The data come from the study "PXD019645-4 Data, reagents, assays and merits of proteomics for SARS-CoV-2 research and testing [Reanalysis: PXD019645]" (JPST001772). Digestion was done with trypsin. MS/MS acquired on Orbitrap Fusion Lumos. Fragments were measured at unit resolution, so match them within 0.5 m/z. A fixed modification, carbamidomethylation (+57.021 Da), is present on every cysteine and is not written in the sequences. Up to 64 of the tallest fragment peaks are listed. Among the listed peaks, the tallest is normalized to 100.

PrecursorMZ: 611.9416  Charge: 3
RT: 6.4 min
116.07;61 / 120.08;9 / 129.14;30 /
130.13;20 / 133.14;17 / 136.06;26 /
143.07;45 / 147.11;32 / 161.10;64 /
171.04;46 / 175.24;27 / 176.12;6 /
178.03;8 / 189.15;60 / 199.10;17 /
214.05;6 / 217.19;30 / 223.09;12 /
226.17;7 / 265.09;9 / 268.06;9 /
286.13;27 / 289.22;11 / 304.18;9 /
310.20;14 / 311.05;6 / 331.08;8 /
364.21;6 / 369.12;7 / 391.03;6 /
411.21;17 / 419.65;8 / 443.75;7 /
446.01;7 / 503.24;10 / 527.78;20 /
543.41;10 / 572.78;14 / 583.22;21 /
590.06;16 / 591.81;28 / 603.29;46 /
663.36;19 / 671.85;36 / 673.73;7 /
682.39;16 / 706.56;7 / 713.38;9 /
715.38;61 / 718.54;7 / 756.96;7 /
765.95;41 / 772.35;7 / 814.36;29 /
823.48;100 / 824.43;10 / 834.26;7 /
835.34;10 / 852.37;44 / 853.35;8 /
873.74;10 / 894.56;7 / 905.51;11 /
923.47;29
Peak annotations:
mz,ion
129.14,y1-H2O+
136.06,imm. Y
147.11,y1+
161.10,a2+
171.04,b2-H2O+
189.15,b2+
286.13,b3-H2O+
304.18,b3+
310.20,y2+
411.21,y3+
527.78,y9++
591.81,y10++
671.85,y11++
682.39,y5+
715.38,y12++
756.96,y13-H2O++
765.95,y13++
814.36,y14-H2O++
823.48,y14++
835.34,b15-H2O++ or y7-NH3+
852.37,y7+
853.35,y7+ isotope
873.74,y15++
905.51,y8-H2O+
923.47,y8+
Putative peptide: STDTSCQMAGLRDTYK, near certain
Mods: only the fixed ones
Molecular formula: C73H120N22O29S2
Monoisotopic mass: 1832.8033 Da
Mass error: -0.2 ppm
Share of listed intensity explained: 59%
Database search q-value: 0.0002
Measured neutral mass: 1832.803 Da
Order not fixed by the main ion series: G10-L11, R12-D13